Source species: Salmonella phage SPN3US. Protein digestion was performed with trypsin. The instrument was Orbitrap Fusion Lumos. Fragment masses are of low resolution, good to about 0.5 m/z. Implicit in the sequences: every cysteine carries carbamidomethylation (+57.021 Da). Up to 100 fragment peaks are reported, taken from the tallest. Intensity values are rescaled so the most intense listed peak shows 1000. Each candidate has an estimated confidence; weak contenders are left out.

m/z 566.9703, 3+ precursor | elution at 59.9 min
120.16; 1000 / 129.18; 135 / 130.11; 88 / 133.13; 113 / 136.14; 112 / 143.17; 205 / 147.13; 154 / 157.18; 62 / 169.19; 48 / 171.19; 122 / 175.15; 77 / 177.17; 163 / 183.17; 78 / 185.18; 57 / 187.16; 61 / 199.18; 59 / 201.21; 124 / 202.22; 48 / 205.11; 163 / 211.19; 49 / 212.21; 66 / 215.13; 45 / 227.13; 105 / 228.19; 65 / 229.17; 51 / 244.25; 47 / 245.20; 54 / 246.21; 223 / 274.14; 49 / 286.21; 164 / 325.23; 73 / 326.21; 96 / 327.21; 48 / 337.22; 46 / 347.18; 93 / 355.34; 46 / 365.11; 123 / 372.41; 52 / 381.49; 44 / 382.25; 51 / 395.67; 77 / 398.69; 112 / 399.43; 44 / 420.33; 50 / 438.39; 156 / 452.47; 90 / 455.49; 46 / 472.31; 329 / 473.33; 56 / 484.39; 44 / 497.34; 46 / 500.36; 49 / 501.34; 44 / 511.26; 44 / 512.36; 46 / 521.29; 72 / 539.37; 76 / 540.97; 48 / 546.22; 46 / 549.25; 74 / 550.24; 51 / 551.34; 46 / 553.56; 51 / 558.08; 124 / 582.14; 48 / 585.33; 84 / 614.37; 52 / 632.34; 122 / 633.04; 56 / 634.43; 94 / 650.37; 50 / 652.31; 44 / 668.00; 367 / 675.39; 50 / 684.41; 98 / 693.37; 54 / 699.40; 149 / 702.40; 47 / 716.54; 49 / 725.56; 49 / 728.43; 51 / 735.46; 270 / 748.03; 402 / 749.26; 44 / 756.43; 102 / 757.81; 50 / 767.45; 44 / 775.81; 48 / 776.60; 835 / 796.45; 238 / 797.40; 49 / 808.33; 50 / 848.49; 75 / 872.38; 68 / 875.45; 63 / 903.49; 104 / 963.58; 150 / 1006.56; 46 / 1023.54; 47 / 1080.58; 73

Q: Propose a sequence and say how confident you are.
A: FGCATRPIPNLPEVK
Confidence in the match: 0.99
Other candidates: none in contention

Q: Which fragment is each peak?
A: imm(F) (120.16) | y14++ (776.60) | y13++ (748.03) | y12++ (668.00) | y4 (472.31) | y7 (796.45) | y2 (246.21) | b2 (205.11) | a2 (177.17) | y1 (147.13) | y6 (699.40) | y1-H2O (129.18) | b10++ (558.08) | b3 (365.11) | y11++ (632.34) | y7++ (398.69) | b8 (903.49) | b3-H2O or b6++ (347.18) | b8++ (452.47) | y5 (585.33) | b7++ (395.67) | y4 iso1 (473.33) | b6 (693.37) | b11++ (614.37) | y7 iso1 (797.40) | y9 (1006.56) | a3 (337.22)

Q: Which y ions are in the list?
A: y1, y2, y4, y5, y6, y7, y9, y11, y12, y13 and y14.

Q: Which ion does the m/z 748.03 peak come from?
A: That peak, m/z 748.03, is y13++: the last 13 residues (CATRPIPNLPEVK), charge 2+.

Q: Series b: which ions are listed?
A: b2, b3, b6, b7, b8, b10 and b11.

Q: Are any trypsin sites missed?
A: None.